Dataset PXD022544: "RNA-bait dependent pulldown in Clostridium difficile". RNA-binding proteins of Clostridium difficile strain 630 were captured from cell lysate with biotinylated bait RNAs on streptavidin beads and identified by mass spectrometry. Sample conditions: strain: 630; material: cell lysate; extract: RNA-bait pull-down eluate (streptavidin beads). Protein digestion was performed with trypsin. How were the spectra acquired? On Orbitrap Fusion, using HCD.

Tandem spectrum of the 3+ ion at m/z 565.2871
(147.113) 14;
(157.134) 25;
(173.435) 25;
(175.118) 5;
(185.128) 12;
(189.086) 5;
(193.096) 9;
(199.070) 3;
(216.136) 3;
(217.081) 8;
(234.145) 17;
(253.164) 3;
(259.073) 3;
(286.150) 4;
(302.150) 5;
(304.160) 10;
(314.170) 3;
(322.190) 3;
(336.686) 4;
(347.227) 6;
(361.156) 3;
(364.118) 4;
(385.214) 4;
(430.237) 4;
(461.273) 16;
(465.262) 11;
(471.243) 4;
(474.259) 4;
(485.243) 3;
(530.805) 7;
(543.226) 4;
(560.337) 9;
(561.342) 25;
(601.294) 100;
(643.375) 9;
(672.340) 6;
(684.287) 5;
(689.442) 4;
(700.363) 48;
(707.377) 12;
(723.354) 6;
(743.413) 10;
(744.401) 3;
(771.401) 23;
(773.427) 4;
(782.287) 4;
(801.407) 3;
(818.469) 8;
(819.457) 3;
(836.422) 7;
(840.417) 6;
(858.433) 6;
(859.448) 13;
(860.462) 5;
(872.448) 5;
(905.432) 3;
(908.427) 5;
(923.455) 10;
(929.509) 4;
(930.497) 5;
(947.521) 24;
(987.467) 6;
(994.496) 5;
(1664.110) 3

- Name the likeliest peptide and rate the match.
  IRDTDVASEM[Oxidation]VNLSK
How sure: confident, 99%

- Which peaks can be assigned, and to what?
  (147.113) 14 [y(1)+];
(157.134) 25 [n/a];
(173.435) 25 [n/a];
(175.118) 5 [n/a];
(185.128) 12 [n/a];
(189.086) 5 [int DT-CO];
(193.096) 9 [n/a];
(199.070) 3 [int DT-H2O];
(216.136) 3 [y(2)-H2O+];
(217.081) 8 [int DT];
(234.145) 17 [y(2)+];
(253.164) 3 [b(2)-NH3+];
(259.073) 3 [n/a];
(286.150) 4 [n/a];
(302.150) 5 [n/a];
(304.160) 10 [n/a];
(314.170) 3 [n/a];
(322.190) 3 [n/a];
(336.686) 4 [n/a];
(347.227) 6 [y(3)+];
(361.156) 3 [int M[Oxidation]VN];
(364.118) 4 [int SEM[Oxidation]];
(385.214) 4 [b(3)+];
(430.237) 4 [n/a];
(461.273) 16 [y(4)+];
(465.262) 11 [n/a];
(471.243) 4 [n/a];
(474.259) 4 [n/a];
(485.243) 3 [b(9)-H2O++];
(530.805) 7 [n/a];
(543.226) 4 [n/a];
(560.337) 9 [y(5)+];
(561.342) 25 [n/a];
(601.294) 100 [b(5)+];
(643.375) 9 [y(6)-CH4SO+];
(672.340) 6 [n/a];
(684.287) 5 [n/a];
(689.442) 4 [n/a];
(700.363) 48 [b(6)+];
(707.377) 12 [y(6)+];
(723.354) 6 [n/a];
(743.413) 10 [n/a];
(744.401) 3 [n/a];
(771.401) 23 [b(7)+];
(773.427) 4 [n/a];
(782.287) 4 [n/a];
(801.407) 3 [n/a];
(818.469) 8 [n/a];
(819.457) 3 [n/a];
(836.422) 7 [y(7)+];
(840.417) 6 [b(8)-H2O+];
(858.433) 6 [b(8)+];
(859.448) 13 [y(8)-CH4SO+];
(860.462) 5 [n/a];
(872.448) 5 [n/a];
(905.432) 3 [y(8)-H2O+];
(908.427) 5 [n/a];
(923.455) 10 [y(8)+];
(929.509) 4 [n/a];
(930.497) 5 [n/a];
(947.521) 24 [n/a];
(987.467) 6 [b(9)+];
(994.496) 5 [y(9)+];
(1664.110) 3 [n/a]

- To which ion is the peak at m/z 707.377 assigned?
  The ion at m/z 707.377 is y(6)+, corresponding to the last 6 residues (MVNLSK), charge 1+.